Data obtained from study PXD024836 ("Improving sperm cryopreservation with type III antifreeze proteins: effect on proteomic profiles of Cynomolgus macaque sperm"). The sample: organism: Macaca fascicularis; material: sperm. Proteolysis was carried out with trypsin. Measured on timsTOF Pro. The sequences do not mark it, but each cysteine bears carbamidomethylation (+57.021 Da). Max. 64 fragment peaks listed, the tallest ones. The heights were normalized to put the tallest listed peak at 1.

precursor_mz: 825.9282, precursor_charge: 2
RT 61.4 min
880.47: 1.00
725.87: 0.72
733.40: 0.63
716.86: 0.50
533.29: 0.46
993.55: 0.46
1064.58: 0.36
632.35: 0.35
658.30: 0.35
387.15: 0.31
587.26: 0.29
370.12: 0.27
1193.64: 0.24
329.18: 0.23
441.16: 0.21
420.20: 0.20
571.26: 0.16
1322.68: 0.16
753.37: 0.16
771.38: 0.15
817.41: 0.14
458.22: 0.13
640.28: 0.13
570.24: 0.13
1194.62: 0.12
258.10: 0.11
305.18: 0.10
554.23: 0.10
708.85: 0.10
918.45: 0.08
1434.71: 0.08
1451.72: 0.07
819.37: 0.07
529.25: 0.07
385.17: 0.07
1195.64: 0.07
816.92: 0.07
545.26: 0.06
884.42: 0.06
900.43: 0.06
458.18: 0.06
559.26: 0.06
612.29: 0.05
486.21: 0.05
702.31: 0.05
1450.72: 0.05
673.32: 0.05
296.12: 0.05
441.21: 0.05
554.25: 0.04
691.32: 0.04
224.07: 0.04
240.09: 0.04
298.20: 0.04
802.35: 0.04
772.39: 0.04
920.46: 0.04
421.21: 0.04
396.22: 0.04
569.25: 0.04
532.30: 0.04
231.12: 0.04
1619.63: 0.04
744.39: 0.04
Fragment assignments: 258.10 is int QE, 305.18 is y3, 329.18 is b3, 387.15 is int QEE, 420.20 is y4, 458.18 is int QEEA, 458.22 is b4, 486.21 is int VQEE, 533.29 is y5, 559.26 is a5, 569.25 is b5-H2O, 570.24 is b5-NH3, 587.26 is b5, 632.35 is y6, 640.28 is b6-H2O, 658.30 is b6, 716.86 is y13-H2O²⁺, 725.87 is y13²⁺, 733.40 is y7, 753.37 is b7-H2O, 771.38 is b7, 816.92 is parent-H2O²⁺, 817.41 is parent-NH3²⁺, 880.47 is y8, 900.43 is b8-H2O, 918.45 is b8, 993.55 is y9, 1064.58 is y10, 1193.64 is y11, 1322.68 is y12, 1450.72 is y13
Peptide call: TVQEEALFTVLDASK (99%)
Formula: C73H119N17O26 | Calculated monoisotopic mass: 1649.8512 Da | Neutral mass: 1649.842 Da | Order not fixed by the main ion series: T1-V2, A13-K15